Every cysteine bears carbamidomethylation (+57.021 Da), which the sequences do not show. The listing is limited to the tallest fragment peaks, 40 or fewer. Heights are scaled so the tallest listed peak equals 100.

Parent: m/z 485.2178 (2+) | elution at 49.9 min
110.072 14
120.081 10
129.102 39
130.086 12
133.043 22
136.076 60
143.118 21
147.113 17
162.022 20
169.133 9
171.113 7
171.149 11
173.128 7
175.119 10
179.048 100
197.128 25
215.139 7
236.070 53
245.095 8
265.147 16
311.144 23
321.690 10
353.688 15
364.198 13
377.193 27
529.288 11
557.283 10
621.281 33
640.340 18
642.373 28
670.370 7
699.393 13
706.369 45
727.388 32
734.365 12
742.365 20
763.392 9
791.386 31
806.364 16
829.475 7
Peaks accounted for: 133.043 = C(cam) immonium, 136.076 = Y immonium, 143.118 = LG-CO internal, 171.113 = LG internal, 179.048 = y1, 236.070 = y2, 245.095 = PM(ox) internal, 311.144 = b5(2+), 377.193 = b3, 557.283 = b5-CH4SO, 621.281 = b5, 670.370 = b6-CH4SO, 706.369 = a6, 727.388 = b7-CH4SO, 734.365 = b6, 742.365 = y7-CH4SO, 763.392 = a7, 791.386 = b7, 806.364 = y7
Leading candidate: YGRPM(ox)LGC (confidence 99%)
Molecular formula: C40H64N12O12S2
Calculated mass: 968.4208 Da
Backbone bonds with an ion: 5 of 7
Order taken from the database: G2-R3, P4-M5

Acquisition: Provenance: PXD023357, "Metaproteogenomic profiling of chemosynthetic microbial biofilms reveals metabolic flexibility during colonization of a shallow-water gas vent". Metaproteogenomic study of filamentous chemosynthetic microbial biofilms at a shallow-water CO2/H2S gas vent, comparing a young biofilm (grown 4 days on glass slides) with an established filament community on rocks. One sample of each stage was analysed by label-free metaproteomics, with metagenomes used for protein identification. Sample details: organism: microbial mat metagenome (Epsilon- and Gammaproteobacteria); material: filamentous microbial biofilm; setting: shallow-water marine gas vent, about 3 m depth; extract: total protein, Laemmli buffer and urea, in-gel trypsin digest; method: label-free nanoLC-MS/MS, C18, Q Exactive HF, data-dependent acquisition. Peptides were produced with trypsin as the protease.